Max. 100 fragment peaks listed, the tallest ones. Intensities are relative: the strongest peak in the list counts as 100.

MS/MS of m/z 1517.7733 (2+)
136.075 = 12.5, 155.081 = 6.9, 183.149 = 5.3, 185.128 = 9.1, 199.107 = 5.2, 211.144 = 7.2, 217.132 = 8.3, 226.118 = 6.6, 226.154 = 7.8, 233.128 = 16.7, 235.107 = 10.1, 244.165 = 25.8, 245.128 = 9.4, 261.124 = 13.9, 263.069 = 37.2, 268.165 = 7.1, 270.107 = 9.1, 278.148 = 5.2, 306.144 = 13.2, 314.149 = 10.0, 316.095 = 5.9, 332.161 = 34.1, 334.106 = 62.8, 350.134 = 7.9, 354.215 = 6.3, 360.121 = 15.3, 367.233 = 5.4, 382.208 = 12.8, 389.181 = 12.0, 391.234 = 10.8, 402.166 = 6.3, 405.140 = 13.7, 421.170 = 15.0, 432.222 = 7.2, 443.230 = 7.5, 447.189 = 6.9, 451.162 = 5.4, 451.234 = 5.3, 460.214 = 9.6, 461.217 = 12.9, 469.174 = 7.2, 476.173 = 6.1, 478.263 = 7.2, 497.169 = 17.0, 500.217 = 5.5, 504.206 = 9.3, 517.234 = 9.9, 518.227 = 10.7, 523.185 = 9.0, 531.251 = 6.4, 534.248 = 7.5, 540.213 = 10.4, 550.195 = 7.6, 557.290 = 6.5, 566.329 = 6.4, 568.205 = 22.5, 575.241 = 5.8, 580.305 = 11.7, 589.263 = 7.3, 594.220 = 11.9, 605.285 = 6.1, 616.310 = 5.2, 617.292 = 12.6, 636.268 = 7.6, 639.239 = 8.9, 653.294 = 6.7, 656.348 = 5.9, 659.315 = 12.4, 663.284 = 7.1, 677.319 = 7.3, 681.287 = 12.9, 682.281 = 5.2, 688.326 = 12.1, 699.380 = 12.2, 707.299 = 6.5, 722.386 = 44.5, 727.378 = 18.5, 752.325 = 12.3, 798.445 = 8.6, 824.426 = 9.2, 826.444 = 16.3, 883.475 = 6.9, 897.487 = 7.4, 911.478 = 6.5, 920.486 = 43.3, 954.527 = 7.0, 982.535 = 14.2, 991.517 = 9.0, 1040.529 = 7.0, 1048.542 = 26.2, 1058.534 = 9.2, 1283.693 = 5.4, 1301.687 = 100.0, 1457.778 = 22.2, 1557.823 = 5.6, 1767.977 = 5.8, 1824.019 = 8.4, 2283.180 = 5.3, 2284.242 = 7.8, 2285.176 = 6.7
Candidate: M[Oxidation]DAYALAPYAGAGPLVGVPGVGAPTPFSFPK
ID confidence: confident, 99%
Formula: C143H212N32O39S | Mass error: +0.3 ppm | Intensity explained: 64% | Cleavages seen: 15 of 30 | Taxon: Homo sapiens | Neutral mass: 3033.532 Da
Assigned peaks: 244.165 is y2, 391.234 is y3, 478.263 is y4, 722.386 is y6, 920.486 is y8, 991.517 is y9, 1048.542 is y10, 1301.687 is y13, 1457.778 is y15, 263.069 is b2, 334.106 is b3, 497.169 is b4, 568.205 is b5, 681.287 is b6, 752.325 is b7, 226.154 is y2-H2O, 270.107 is b3-CH4SO, 316.095 is b3-H2O, 504.206 is b5-CH4SO, 550.195 is b5-H2O, 617.292 is b6-CH4SO, 663.284 is b6-H2O, 688.326 is b7-CH4SO, 469.174 is a4, 540.213 is a5, 653.294 is a6, 155.081 is internal-GP, 183.149 is internal-PL-CO, 185.128 is internal-AL, 199.107 is internal-PT, 211.144 is internal-PL, 217.132 is internal-PF-CO, 226.118 is internal-AGP, 233.128 is internal-PY-CO, 235.107 is internal-AY, 245.128 is internal-PF, 261.124 is internal-PY, 268.165 is internal-GPL, 306.144 is internal-AYA, 332.161 is internal-APY, 350.134 is internal-DAY, 367.233 is internal-GPLV, 382.208 is internal-PGVGA, 389.181 is internal-PYAG, 421.170 is internal-DAYA, 443.230 is internal-PTPF, 136.075 is imm(Y)

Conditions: Organism of origin: Homo sapiens. Experimental condition: material: breast tumour tissue (FFPE) spiked with super-SILAC mix. Proteins were subjected to digestion with trypsin. Frag. method: HCD.